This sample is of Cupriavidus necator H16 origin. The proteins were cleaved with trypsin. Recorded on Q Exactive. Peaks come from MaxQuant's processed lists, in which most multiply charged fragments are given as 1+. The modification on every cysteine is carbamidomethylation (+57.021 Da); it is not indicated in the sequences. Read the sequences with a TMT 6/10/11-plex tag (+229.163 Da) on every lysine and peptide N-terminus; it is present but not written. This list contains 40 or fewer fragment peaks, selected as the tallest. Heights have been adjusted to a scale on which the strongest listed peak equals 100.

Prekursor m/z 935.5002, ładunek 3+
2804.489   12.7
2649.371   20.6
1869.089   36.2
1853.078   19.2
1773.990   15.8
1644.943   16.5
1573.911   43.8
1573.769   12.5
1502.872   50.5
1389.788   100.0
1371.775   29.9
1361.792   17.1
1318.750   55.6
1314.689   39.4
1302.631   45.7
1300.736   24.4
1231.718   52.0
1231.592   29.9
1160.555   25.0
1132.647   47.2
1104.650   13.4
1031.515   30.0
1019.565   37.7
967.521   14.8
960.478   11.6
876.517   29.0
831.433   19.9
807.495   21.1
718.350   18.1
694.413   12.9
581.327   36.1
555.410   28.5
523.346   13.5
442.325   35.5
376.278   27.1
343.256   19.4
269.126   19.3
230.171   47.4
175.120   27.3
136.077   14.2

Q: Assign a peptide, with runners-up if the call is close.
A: MN(deam)KGELVSAIAAEAELSNAAAER 90%

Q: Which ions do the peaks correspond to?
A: 1389.788 is b9 | 1318.750 is b8 | 1231.718 is b7 | 1502.872 is b10 | 230.171 is cleaved tag | 1132.647 is b6 | 1302.631 is y13 | 1573.911 is b11 | 1019.565 is b5 | 1031.515 is y10 | 1231.592 is y12 | 1371.775 is b9-H2O | 175.120 is y1 | 1160.555 is y11 | 1300.736 is b8-H2O | 831.433 is y8 | 718.350 is y7 | 1361.792 is a9 | 1644.943 is b12 | 1773.990 is b13 | 1104.650 is a6 | 2804.489 is parent | 960.478 is y9